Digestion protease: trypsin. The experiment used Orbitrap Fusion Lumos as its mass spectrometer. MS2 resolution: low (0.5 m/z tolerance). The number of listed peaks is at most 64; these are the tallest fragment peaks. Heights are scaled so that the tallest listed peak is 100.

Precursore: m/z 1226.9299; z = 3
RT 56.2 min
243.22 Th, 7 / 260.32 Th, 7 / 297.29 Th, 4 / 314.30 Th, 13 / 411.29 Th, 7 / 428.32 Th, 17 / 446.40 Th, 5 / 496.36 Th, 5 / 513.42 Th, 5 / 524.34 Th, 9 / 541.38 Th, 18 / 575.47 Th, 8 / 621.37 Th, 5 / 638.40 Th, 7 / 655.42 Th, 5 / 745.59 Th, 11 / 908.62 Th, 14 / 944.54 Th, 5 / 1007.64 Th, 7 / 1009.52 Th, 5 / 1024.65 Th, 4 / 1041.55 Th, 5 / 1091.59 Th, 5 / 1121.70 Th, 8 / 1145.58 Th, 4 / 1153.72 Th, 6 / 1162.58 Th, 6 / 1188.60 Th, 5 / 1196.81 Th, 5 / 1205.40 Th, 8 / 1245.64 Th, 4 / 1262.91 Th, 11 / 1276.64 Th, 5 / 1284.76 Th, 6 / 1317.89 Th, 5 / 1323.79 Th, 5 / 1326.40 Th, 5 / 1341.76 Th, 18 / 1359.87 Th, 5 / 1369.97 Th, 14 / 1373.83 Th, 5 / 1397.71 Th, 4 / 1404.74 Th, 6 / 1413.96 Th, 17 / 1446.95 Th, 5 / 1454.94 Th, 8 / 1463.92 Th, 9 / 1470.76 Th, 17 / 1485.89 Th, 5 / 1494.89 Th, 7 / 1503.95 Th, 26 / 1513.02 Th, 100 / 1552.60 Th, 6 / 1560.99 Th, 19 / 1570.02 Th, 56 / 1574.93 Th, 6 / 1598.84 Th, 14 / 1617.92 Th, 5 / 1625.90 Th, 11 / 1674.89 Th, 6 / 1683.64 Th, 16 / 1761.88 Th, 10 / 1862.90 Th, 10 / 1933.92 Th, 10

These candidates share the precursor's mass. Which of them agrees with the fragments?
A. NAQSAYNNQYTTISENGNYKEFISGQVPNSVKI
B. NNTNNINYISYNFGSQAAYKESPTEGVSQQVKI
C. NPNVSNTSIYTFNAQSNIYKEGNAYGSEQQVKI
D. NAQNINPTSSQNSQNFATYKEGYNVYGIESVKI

D (NAQNINPTSSQNSQNFATYKEGYNVYGIESVKI).

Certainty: firm
Fragment annotation: y2-NH3 at 243.22, y2 at 260.32, b3-NH3 at 297.29, b3 at 314.30, b4-NH3 at 411.29, b4 at 428.32, y4 at 446.40, a5 at 513.42, b5-NH3 at 524.34, b5 at 541.38, y5 at 575.47, b6-NH3 at 638.40, b6 at 655.42, y7 at 745.59, y8 at 908.62, y9 at 1007.64, b10-H2O at 1009.52, y10 at 1121.70, y21-H2O++ at 1196.81, y22++ at 1262.91, y11 at 1284.76, y23-H2O++ at 1317.89, y12-H2O at 1323.79, y12 at 1341.76, y24++ at 1369.97, y25-H2O++ at 1404.74, y25++ at 1413.96, y13 at 1470.76, y27-H2O++ at 1503.95, y27++ at 1513.02, y28-H2O++ at 1560.99, y28++ at 1570.02, y14 or b15 at 1598.84, y30++ at 1683.64, y15 at 1761.88, y16 at 1862.90, y17 at 1933.92